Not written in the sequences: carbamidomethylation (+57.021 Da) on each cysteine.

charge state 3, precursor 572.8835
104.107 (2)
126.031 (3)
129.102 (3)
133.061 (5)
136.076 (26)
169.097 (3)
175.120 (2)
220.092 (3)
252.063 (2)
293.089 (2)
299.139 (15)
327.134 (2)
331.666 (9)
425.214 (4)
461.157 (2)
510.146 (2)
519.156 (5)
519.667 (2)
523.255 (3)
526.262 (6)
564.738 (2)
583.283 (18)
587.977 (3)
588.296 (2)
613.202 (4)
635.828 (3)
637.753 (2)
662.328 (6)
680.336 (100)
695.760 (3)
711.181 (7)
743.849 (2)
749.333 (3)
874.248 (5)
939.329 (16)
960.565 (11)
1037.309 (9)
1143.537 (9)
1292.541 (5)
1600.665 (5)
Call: YYGHSM(+15.99)S(+79.97)DPGTSYR (0.50); else YYGHS(+79.97)M(+15.99)SDPGTSYR (0.40)
These differ only in where the modification sits.
Protein: Pyruvate dehydrogenase E1 component subunit alpha (A0A913XX10); Organism: Exaiptasia diaphana
Fragment matches, taking the likeliest candidate: 136.076 = imm Y | 175.120 = y1+ | 299.139 = a2+ | 327.134 = b2+ | 331.666 = y6-H2O++ | 425.214 = y3+ | 519.156 = b8++ | 526.262 = y4+ | 583.283 = y5+ | 662.328 = y6-H2O+ | 680.336 = y6+ | 695.760 = y12++ | 939.329 = b8-H3PO4+ | 1037.309 = b8+ | 1292.541 = y12-H3PO4+

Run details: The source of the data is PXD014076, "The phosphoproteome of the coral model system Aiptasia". The sample is from Exaiptasia diaphana. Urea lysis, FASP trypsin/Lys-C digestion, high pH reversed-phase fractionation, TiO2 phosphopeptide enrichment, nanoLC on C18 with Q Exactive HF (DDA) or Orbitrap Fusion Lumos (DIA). Recorded for this sample: material: whole anemones; extract: TiO2 phosphopeptide enrichment after high pH fractionation. Peptides were produced with trypsin as the protease. The software merged each recognised isotope cluster into one peak at charge 1.